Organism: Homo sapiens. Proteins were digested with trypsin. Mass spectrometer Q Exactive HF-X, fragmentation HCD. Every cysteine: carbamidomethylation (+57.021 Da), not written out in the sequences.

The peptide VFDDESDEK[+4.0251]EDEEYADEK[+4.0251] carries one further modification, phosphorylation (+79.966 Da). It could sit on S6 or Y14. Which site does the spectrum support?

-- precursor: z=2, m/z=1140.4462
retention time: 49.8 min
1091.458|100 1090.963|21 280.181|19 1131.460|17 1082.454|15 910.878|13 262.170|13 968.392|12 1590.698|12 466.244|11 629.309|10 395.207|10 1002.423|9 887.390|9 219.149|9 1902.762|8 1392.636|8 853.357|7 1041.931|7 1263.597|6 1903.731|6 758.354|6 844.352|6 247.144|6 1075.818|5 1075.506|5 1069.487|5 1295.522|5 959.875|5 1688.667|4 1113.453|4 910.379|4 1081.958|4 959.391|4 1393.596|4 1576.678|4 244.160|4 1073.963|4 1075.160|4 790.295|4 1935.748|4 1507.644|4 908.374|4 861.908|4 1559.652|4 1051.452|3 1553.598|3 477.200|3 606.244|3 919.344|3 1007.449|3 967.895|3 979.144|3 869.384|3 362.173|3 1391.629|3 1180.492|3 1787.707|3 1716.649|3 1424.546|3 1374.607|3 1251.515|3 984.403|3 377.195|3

The modification must be on S6, not on Y14, to fit y5 at 629.309, y7 at 887.390 and y8 at 1002.423. Modified at S6: VFDDES[+79.9663]DEK[+4.0251]EDEEYADEK[+4.0251].

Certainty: very high, 99%
Ions assigned:
1091.458: p-H3PO4++
280.181: y2
1131.460: y9
910.878: y15-H3PO4++
262.170: y2-H2O
968.392: y16-H3PO4++
466.244: y4
629.309: y5
395.207: y3
1002.423: y8
887.390: y7
219.149: a2
1902.762: b16-H3PO4
1392.636: y11
853.357: y14-H3PO4++
1041.931: y17-H3PO4++
1263.597: y10
758.354: y6
247.144: b2
1295.522: b11-H3PO4
959.875: y15++
1113.453: y9-H2O
1576.678: y13-H3PO4
790.295: b7-H3PO4
1935.748: y16-H3PO4
1507.644: y12
1051.452: b9-H3PO4
1553.598: b13-H3PO4
477.200: b4
606.244: b5
919.344: b8-H3PO4
869.384: y7-H2O
362.173: b3
1180.492: b10-H3PO4
1787.707: b15-H3PO4
1716.649: b14-H3PO4
1424.546: b12-H3PO4
1374.607: y11-H2O
984.403: y8-H2O
377.195: y3-H2O